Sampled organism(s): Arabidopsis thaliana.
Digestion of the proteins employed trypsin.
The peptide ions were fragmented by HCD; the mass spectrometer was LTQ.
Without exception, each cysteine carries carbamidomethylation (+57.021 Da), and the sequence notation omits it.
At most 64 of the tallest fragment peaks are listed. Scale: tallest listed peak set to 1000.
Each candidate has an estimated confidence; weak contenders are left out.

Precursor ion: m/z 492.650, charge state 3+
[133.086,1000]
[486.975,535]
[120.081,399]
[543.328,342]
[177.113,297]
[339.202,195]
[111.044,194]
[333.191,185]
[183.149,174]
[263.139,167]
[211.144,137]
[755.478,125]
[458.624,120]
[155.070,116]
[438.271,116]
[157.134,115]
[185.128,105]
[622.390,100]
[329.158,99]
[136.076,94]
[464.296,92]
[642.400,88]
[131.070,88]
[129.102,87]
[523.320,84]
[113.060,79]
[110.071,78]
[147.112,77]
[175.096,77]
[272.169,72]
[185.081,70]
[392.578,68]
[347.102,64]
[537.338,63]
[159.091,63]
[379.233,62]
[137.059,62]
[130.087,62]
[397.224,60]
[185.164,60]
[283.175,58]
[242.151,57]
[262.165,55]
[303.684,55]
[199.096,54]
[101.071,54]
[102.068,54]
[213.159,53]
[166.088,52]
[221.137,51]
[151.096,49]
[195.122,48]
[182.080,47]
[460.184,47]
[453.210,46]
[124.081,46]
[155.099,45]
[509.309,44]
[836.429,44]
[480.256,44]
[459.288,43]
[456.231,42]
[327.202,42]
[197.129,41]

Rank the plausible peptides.
IAPIQVVIVPIWK (99%)

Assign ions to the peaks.
m/z 101.071: immonium Q
m/z 129.102: y1-H2O
m/z 130.087: y1-NH3
m/z 147.112: y1
m/z 157.134: a2
m/z 159.091: immonium W
m/z 185.128: b2
m/z 272.169: y4++
m/z 327.202: int. QVV
m/z 333.191: y2
m/z 339.202: int. PIQ
m/z 397.224: int. PIW
m/z 438.271: int. PIQV
m/z 486.975: p-NH3+++
m/z 523.320: b5
m/z 537.338: int. PIQVV
m/z 543.328: y4
m/z 622.390: b6
m/z 642.400: y5
m/z 755.478: y6

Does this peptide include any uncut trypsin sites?
There are none.